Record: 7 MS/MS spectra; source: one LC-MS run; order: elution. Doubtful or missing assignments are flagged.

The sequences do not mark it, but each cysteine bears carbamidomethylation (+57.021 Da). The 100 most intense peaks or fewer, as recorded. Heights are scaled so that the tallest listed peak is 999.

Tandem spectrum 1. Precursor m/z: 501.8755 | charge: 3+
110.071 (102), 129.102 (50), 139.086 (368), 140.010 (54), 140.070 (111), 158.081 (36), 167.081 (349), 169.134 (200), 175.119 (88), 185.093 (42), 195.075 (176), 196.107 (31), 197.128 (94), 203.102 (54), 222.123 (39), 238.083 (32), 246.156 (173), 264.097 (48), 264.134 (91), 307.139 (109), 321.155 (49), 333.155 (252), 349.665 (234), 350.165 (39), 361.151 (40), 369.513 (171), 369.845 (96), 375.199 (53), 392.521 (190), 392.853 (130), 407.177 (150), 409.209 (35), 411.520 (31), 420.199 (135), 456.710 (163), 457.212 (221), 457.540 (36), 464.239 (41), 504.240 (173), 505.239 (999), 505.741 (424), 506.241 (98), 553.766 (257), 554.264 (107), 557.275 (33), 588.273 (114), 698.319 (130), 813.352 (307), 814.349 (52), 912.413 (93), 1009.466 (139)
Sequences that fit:
#1 ETS(ph)PPVDGHEEAR, 95%
Modified residues: phosphorylation on S3 | Explained intensity: 63% | Precursor neutral mass: 1502.605 Da | Order taken from the database: E1-S3
Ions assigned: 175.12 = y1, 246.16 = y2, 375.20 = y3, 504.24 = y4, 321.16 = y5++, 698.32 = y6, 349.67 = y6++, 813.35 = y7, 407.18 = y7++, 912.41 = y8, 456.71 = y8++, 1009.47 = y9, 505.24 = y9++, 553.77 = y10++, 369.51 = y10+++, 588.27 = y11-H3PO4++, 203.10 = a2, 169.13 = int PV-CO, 197.13 = int PV, 409.21 = int PPVD, 110.07 = imm. H, 350.17 = y6++ isotope, 369.85 = y10+++ isotope, 505.74 = y9++ isotope, 506.24 = y9++ 2nd isotope, 554.26 = y10++ isotope, 814.35 = y7 isotope

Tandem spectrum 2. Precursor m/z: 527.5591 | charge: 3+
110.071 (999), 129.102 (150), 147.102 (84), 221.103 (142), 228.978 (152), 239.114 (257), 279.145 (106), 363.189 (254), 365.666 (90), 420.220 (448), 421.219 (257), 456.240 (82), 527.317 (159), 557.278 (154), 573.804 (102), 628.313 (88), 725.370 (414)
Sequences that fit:
#1 HTT(ph)VGS(ph)IPAHSTGR, 70%
#2 HT(ph)TVGS(ph)IPAHSTGR, 10%
#3 HT(ph)T(ph)VGSIPAHSTGR, 10%
Precursor neutral mass: 1579.655 Da
Ions assigned, taking the likeliest candidate: 420.22 = y4, 557.28 = y5, 279.15 = y5++, 628.31 = y6, 725.37 = y7, 363.19 = y7++, 239.11 = b2, 221.10 = b2-H2O, 110.07 = imm. H, 421.22 = y4 isotope

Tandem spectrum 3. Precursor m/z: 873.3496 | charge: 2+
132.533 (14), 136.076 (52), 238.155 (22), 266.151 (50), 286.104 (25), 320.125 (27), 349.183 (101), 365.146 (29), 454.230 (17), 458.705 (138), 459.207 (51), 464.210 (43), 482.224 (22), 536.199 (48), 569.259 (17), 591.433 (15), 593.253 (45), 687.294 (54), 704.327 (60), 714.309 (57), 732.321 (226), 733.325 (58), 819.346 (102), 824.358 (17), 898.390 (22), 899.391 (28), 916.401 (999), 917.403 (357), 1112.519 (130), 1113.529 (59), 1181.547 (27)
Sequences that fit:
#1 YSSES(ph)PVPPEEDSSR, 85%
#2 YSS(ph)ESPVPPEEDSSR, 10%
#3 YS(ph)SESPVPPEEDSSR, 5%
Modified residues: phosphorylation on S5 | Explained intensity: 86% | Precursor neutral mass: 1744.685 Da | Order taken from the database: Y1-S5, P6-V7, P9-E10, S13-R15
Ions assigned, taking the likeliest candidate: 349.18 = y3, 464.21 = y4, 593.25 = y5, 819.35 = y7, 916.40 = y8, 458.71 = y8++, 1112.52 = y10, 898.39 = y8-H2O, 1181.55 = y11-H3PO4, 320.13 = b3-H2O, 536.20 = b5-H3PO4, 732.32 = b7-H3PO4, 824.36 = p-H3PO4++, 136.08 = imm. Y, 459.21 = y8++ isotope, 733.33 = b7-H3PO4 isotope, 917.40 = y8 isotope, 1113.53 = y10 isotope

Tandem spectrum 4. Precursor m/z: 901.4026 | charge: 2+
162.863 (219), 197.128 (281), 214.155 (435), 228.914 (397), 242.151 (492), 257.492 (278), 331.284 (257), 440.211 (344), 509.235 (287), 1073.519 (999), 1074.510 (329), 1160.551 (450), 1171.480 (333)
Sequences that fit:
#1 QLNTSSPSTSSQS(ph)LER, 15%
#2 QLNTSSPSTSS(ph)QSLER, 15%
#3 QLNTSSPSTS(ph)SQSLER, 15%
#4 QLNTSSPS(ph)TSSQSLER, 10%
Precursor neutral mass: 1800.791 Da
Ions assigned, taking the likeliest candidate: 1171.48 = y10, 242.15 = b2, 1073.52 = y10-H3PO4, 1160.55 = y11-H3PO4, 440.21 = b4-NH3, 214.16 = a2

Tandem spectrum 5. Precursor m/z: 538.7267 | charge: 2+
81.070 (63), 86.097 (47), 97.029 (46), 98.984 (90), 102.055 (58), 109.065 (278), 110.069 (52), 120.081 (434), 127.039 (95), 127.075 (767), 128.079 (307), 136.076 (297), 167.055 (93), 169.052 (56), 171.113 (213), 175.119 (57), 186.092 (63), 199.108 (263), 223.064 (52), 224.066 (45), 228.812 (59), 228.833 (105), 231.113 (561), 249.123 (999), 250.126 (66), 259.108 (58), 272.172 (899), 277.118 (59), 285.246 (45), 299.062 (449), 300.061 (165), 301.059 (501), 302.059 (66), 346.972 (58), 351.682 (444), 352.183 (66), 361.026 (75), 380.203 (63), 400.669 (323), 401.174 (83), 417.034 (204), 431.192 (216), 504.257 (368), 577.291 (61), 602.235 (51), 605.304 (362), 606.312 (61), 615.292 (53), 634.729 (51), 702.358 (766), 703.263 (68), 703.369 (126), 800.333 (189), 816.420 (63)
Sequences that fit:
#1 EFPTYS(ph)PR, 95%
Modified residues: phosphorylation on S6 | Explained intensity: 55% | Precursor neutral mass: 1075.439 Da | Order taken from the database: E1-F2, P3-T4, Y5-S6
Ions assigned: 175.12 = y1, 272.17 = y2, 602.24 = y4, 800.33 = y6, 400.67 = y6++, 277.12 = b2, 504.26 = y4-H3PO4, 605.30 = y5-H3PO4, 702.36 = y6-H3PO4, 351.68 = y6-H3PO4++, 259.11 = b2-H2O, 102.06 = a1, 249.12 = a2, 171.11 = int PT-CO, 199.11 = int PT, 120.08 = imm. F, 136.08 = imm. Y, 250.13 = a2 isotope, 352.18 = y6-H3PO4++ isotope, 401.17 = y6++ isotope, 606.31 = y5-H3PO4 isotope

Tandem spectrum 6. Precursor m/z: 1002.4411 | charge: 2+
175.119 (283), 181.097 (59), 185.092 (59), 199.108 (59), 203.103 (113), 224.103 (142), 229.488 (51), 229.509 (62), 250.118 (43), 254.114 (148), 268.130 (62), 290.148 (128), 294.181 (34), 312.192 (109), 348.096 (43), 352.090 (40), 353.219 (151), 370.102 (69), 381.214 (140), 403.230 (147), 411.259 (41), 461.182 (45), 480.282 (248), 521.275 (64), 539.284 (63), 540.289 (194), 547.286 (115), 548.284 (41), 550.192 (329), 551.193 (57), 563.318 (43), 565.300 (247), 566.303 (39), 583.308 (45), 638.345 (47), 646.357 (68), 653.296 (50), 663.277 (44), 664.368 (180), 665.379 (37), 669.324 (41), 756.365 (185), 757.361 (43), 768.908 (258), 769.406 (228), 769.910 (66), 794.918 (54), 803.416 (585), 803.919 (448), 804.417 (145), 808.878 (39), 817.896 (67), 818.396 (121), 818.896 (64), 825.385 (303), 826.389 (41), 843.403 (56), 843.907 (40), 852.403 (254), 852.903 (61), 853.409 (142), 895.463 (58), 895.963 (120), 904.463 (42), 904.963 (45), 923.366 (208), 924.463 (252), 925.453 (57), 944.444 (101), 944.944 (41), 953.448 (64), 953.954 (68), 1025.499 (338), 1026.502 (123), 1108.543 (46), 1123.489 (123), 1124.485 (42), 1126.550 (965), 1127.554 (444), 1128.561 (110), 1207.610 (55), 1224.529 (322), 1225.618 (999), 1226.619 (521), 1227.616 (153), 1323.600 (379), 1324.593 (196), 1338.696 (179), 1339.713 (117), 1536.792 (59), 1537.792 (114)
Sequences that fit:
#1 TTS(ph)PTIVTTVS(ph)SEHLDR, 95%
Modified residues: phosphorylation on S3 and phosphorylation on S11 | Explained intensity: 68% | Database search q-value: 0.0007 | Precursor neutral mass: 2002.868 Da | Order taken from the database: P4-I6, T9-V10, S12-E13
Ions assigned: 175.12 = y1, 290.15 = y2, 403.23 = y3, 540.29 = y4, 756.37 = y6, 923.37 = y7, 1123.49 = y9, 1224.53 = y10, 1323.60 = y11, 817.90 = y14++, 203.10 = b2, 370.10 = b3, 825.39 = y7-H3PO4, 924.46 = y8-H3PO4, 1025.50 = y9-H3PO4, 1126.55 = y10-H3PO4, 1225.62 = y11-H3PO4, 653.30 = y11-H2O++, 1338.70 = y12-H3PO4, 1536.79 = y14-H3PO4, 768.91 = y14-H3PO4++, 852.40 = y15-H3PO4++, 185.09 = b2-H2O, 352.09 = b3-H2O, 550.19 = b5-H2O, 583.31 = b6-H3PO4, 663.28 = b6-H2O, 808.88 = b15-H3PO4++, 953.45 = p-H3PO4++, 181.10 = int PT-H2O, 199.11 = int PT, 294.18 = int PTI-H2O, 312.19 = int PTI, 411.26 = int PTIV, 551.19 = b5-H2O isotope, 757.36 = y6 isotope, 769.41 = y14-H3PO4++ isotope, 769.91 = y14-H3PO4++ 2nd isotope, 818.40 = y14++ isotope, 818.90 = y14++ 2nd isotope, 826.39 = y7-H3PO4 isotope, 852.90 = y15-H3PO4++ isotope, 953.95 = p-H3PO4++ isotope, 1026.50 = y9-H3PO4 isotope, 1124.49 = y9 isotope, 1127.55 = y10-H3PO4 isotope, 1128.56 = y10-H3PO4 2nd isotope, 1226.62 = y11-H3PO4 isotope, 1227.62 = y11-H3PO4 2nd isotope, 1324.59 = y11 isotope

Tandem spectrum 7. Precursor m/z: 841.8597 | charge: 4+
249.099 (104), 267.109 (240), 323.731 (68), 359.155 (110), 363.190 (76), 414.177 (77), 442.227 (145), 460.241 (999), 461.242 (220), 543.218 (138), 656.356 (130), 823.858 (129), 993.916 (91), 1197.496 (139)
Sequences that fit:
#1 EHFEPEDDHSPVVQTQEYSASES(ph)PVPSEK, 65%
#2 EHFEPEDDHSPVVQTQEYSAS(ph)ESPVPSEK, 15%
#3 EHFEPEDDHSPVVQTQEYS(ph)ASESPVPSEK, 5%
Precursor neutral mass: 3363.410 Da
Ions assigned, taking the likeliest candidate: 363.19 = y3, 460.24 = y4, 656.36 = y6, 1197.50 = y11, 267.11 = b2, 414.18 = b3, 543.22 = b4, 823.86 = b14++, 442.23 = y4-H2O, 249.10 = b2-H2O, 993.92 = b17-H2O++, 359.16 = int TQE, 461.24 = y4 isotope

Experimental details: The sample was obtained from Caenorhabditis elegans. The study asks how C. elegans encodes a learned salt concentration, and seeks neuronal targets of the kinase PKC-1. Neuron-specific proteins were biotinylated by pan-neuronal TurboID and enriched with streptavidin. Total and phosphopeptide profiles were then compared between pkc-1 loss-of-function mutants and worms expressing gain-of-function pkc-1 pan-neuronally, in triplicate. Young adult worms sonicated in PTS buffer; biotinylated proteins enriched on streptavidin agarose; reduced, alkylated, trypsin digested, detergent removed, C18 desalted. Sample conditions: material: whole animals, neuronal proteins labelled by TurboID; genotype: pkc-1(nj3) loss of function; pan-neuronal TurboID; time: young adult; extract: streptavidin-enriched proteins, phosphopeptides. Proteins were digested with trypsin. Fragmentation was carried out by HCD, with Q Exactive HF as the instrument.